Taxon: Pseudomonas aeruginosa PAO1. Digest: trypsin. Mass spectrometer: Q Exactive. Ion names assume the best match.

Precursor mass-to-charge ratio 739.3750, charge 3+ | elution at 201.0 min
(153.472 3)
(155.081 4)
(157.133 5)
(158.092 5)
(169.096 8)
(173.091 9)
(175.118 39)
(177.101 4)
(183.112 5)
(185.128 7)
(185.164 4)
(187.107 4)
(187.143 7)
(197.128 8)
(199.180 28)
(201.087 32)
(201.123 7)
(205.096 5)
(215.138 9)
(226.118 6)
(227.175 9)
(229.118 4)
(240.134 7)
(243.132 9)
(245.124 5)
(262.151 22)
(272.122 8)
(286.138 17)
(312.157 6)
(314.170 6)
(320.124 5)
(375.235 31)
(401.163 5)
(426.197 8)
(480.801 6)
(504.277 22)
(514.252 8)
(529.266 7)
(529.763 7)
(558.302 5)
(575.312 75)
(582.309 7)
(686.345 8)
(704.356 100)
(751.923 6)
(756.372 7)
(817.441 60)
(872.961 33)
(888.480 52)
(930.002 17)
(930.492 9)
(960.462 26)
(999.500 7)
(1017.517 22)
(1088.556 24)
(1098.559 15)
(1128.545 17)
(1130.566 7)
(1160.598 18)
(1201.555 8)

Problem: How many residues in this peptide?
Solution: 21 amino acid residues.

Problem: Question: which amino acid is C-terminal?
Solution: Arginine, i.e. R.

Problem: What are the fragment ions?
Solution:
| m/z | ion |
|---|---|
| 175.118 | y1 +R |
| 262.151 | y2 +S |
| 375.235 | y3 +L |
| 504.277 | y4 +E |
| 575.312 | y5 +A |
| 704.356 | y6 +E |
| 817.441 | y7 +L |
| 888.480 | y8 +A |
| 1017.517 | y9 +E |
| 1088.556 | y10 +A |
| 227.175 | b2 +LL |
| 756.372 | b7 |
| 960.462 | b9 +FG |
| 1128.545 | b11 +PA |
| 158.092 | y1-NH3 |
| 245.124 | y2-NH3 |
| 686.345 | y6-H2O |
| 999.500 | y9-H2O |
| 199.180 | a2 |
| 155.081 | internal GP |
| 157.133 | internal AL-CO |
| 169.096 | internal PA |
| 173.091 | internal AE-CO |
| 177.101 | internal FG-CO |
| 183.112 | internal LS-H2O |
| 185.128 | internal AL |
| 201.087 | internal AE |
| 201.123 | internal LS |
| 205.096 | internal FG |
| 215.138 | internal LE-CO |
| 226.118 | internal GPA |
| 229.118 | internal LD |
| 240.134 | internal PAA |
| 243.132 | internal LE |
| 272.122 | internal AAE |
| 286.138 | internal LDG |
| 314.170 | internal EAL |
| 401.163 | internal DGLD |

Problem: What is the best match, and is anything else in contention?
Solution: LLDGLDEFGPAAEALEAELSR
Chance of being right: 99%

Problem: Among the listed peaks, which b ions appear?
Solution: b2, b7, b9 and b11.

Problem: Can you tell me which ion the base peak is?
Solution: At m/z 704.356 the ion is y6, which denotes the last 6 residues (EAELSR), charge 1+.